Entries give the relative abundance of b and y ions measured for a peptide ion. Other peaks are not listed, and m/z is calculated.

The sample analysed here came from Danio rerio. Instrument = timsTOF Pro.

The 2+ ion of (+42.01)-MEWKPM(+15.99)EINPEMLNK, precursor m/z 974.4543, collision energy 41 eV
```
1. 374.240 | 84 (y3+)
2. 489.180 | 54 (b3+)
3. 505.280 | 38 (y4+)
4. 617.275 | 38 (b4+)
5. 634.323 | 100 (y5+)
6. 714.328 | 79 (b5+)
7. 731.376 | 92 (y6+)
8. 845.419 | 21 (y7+)
9. 861.363 | 18 (b6+)
10. 990.406 | 36 (b7+)
11. 1087.545 | 16 (y9+)
12. 1331.633 | 46 (y11+)
```

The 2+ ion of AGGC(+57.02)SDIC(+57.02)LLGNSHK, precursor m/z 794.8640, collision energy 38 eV
```
1. 346.118 | 66 (b4+)
2. 371.204 | 42 (y3+)
3. 433.150 | 34 (b5+)
4. 485.247 | 37 (y4+)
5. 542.268 | 100 (y5+)
6. 548.177 | 31 (b6+)
7. 655.352 | 28 (y6+)
8. 661.261 | 45 (b7+)
9. 768.436 | 30 (y7+)
10. 821.292 | 24 (b8+)
11. 928.467 | 70 (y8+)
12. 934.376 | 40 (b9+)
13. 1041.551 | 36 (y9+)
14. 1047.460 | 24 (b10+)
15. 1156.578 | 9 (y10+)
16. 1243.610 | 19 (y11+)
```

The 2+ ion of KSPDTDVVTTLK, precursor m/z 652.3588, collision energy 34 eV
```
1. 216.134 | 20 (b2+)
2. 260.197 | 58 (y2+)
3. 313.187 | 20 (b3+)
4. 361.245 | 73 (y3+)
5. 428.214 | 20 (b4+)
6. 462.292 | 100 (y4+)
7. 529.262 | 32 (b5+)
8. 561.361 | 53 (y5+)
9. 644.289 | 42 (b6+)
10. 660.429 | 42 (y6+)
11. 743.357 | 73 (b7+)
12. 775.456 | 38 (y7+)
13. 842.425 | 8 (b8+)
14. 876.504 | 42 (y8+)
15. 943.473 | 52 (b9+)
16. 991.531 | 50 (y9+)
17. 1044.521 | 19 (b10+)
18. 1088.583 | 88 (y10+)
19. 1157.605 | 51 (b11+)
20. 1175.615 | 19 (y11+)
```